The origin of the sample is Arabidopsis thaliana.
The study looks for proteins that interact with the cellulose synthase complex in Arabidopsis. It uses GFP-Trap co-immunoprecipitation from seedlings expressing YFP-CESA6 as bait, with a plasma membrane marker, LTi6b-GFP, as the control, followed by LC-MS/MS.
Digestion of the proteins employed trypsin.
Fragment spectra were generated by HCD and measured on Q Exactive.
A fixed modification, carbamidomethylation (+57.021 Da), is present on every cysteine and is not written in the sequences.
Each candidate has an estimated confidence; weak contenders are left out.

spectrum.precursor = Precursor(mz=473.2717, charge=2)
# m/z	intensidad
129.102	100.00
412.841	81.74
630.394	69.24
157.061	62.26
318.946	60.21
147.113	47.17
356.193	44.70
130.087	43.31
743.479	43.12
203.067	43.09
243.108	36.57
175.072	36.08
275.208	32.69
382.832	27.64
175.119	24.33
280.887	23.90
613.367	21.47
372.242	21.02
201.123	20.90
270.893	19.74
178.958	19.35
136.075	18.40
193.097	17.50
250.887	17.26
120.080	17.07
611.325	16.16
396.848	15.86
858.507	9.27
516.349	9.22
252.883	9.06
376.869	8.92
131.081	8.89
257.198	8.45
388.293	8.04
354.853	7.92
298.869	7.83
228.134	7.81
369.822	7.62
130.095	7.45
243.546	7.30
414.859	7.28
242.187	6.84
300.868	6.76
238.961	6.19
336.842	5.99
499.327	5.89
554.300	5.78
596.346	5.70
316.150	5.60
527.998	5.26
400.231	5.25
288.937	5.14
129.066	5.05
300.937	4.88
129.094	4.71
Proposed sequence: SDLNQLKK
Reliability: 0.99
Other candidates: -
Error: -0.3 ppm | Intensity explained: 47% | Bonds covered: 7 of 7 | Protein match: Vesicle transport v-SNARE 12 (VTI12, Q9SEL5) | Location: 80-87 | Residues the ladder does not order: none
Peak labels: 129.102 (y1-H2O+), 130.087 (y1-NH3+), 147.113 (y1+), 175.072 (a2+), 203.067 (b2+), 257.198 (y2-H2O+), 275.208 (y2+), 316.150 (b3+), 356.193 (internal-LNQ), 372.242 (y6++), 388.293 (y3+), 499.327 (y4-NH3+), 516.349 (y4+), 613.367 (y5-NH3+), 630.394 (y5+), 743.479 (y6+), 858.507 (y7+)